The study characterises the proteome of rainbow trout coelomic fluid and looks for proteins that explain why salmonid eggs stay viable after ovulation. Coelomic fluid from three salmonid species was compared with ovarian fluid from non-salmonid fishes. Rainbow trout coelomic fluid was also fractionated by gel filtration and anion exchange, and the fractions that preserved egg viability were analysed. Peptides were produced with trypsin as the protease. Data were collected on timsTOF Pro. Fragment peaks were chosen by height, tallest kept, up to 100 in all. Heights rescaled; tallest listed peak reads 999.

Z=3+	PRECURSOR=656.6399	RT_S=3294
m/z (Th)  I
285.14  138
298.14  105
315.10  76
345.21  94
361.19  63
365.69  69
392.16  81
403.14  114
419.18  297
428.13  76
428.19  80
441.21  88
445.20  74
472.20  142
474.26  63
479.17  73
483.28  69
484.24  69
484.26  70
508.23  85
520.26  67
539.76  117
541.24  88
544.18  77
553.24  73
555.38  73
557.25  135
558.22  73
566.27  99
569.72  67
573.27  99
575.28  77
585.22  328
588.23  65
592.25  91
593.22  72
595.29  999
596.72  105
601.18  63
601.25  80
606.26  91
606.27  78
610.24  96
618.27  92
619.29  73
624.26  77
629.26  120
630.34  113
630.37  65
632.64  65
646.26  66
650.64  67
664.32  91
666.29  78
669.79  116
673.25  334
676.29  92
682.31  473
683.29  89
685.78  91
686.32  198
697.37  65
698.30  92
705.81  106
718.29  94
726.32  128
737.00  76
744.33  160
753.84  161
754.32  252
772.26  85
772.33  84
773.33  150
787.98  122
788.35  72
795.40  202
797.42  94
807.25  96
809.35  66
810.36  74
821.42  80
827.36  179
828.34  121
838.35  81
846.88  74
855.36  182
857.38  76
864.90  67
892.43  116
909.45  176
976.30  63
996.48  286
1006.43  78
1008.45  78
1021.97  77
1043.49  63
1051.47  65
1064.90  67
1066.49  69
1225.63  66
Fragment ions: y3 = 441.21, y5 = 595.29, y6 = 682.31, y7 = 795.40, y8 = 909.45, y9 = 996.48, b6 = 673.25, b7 = 772.33, y8-NH3 = 892.43, y10-NH3^2 = 539.76, b7-H2O = 754.32, b8-H2O = 855.36, b8-H2O^2 = 428.19, a7 = 744.33, parent-H2O^3 = 650.64
Best candidate: GHFEDSVTVSNLSPGMYK
Confidence in the match: 90%
Competing matches: none close
Elemental formula: C86H130N22O29S | Monoisotopic mass: 1966.9095 Da | Explained intensity: 31% | Bond coverage: 8 of 17 | Neutral mass: 1966.898 Da | Residues whose order the peaks leave open: G1-S6, T8-V9, P14-G15, M16-K18